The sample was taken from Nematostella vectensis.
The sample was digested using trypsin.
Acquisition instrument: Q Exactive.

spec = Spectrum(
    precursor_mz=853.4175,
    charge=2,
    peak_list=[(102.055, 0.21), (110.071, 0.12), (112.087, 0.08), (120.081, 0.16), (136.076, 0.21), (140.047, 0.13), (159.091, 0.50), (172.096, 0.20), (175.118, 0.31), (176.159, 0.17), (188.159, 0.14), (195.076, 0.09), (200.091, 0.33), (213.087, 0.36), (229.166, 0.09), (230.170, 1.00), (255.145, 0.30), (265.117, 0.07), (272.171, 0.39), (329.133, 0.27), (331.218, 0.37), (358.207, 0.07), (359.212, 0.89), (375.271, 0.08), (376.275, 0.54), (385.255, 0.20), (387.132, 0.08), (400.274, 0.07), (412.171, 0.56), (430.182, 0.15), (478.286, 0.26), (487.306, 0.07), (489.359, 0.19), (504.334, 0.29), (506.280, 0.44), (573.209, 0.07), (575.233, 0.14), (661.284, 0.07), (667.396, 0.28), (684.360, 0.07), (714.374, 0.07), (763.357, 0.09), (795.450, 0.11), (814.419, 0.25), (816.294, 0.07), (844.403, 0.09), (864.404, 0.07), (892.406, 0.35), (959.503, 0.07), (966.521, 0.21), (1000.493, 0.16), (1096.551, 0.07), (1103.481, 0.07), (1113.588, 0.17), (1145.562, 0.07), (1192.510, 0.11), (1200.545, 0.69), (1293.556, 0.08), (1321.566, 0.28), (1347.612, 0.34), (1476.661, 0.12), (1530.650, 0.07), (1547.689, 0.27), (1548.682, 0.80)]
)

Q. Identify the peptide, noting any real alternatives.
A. [+229.1629]-EFPC[+57.0215]EWNEIPR
Estimated probability: 99%

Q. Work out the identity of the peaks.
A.
y1	175.118
y2	272.171
y3	385.255
y6	814.419
y9	1200.545
y10	1347.612
b1	359.212
b2	506.280
b4	763.357
b5	892.406
b8	1321.566
y2-NH3	255.145
a1	331.218
a2	478.286
precursor-H2O(2+)	844.403
internal PC[+57.0215]E	387.132
internal PC[+57.0215]EW	573.209
internal PC[+57.0215]EWNE	816.294
Imm-E	102.055
Imm-R-NH3	112.087
Imm-F	120.081
Imm-W	159.091
whole tag	230.170

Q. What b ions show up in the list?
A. b1, b2, b4, b5 and b8.

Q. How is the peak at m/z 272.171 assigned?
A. The peak at m/z 272.171 is assigned to y2, which represents the last 2 residues (PR), charge 1+.

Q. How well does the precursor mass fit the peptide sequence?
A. The m/z calculates to 853.4139, so the error is +4.2 ppm.